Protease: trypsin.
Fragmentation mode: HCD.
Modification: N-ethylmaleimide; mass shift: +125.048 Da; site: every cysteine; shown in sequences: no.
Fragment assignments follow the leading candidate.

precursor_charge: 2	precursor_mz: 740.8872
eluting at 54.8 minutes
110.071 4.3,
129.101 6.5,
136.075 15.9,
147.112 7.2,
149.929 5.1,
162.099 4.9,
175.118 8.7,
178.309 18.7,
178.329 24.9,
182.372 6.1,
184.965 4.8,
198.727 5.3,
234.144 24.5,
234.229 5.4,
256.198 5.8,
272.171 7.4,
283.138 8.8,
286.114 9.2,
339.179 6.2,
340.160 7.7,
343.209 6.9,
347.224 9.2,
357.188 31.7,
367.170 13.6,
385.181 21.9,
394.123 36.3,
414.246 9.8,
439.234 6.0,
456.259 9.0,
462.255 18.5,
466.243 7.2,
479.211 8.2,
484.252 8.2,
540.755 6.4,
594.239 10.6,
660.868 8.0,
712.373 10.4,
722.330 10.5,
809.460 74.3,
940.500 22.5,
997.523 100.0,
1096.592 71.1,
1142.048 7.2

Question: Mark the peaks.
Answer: y1 (175.118) | y2 (272.171) | y3 (343.209) | y4 (414.246) | y8 (809.460) | y9 (940.500) | y10 (997.523) | y11 (1096.592) | y16++ (712.373) | b5 (286.114) | b6 (385.181) | b7 (484.252) | b6-H2O (367.170) | b7-H2O (466.243) | a6 (357.188) | PNA internal (283.138)

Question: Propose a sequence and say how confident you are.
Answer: GGGGGVVGMPNAIAAPR (99%)

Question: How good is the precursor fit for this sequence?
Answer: The theoretical m/z is 740.8881, which gives an error of -1.2 ppm.

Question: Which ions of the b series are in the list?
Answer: b5, b6 and b7.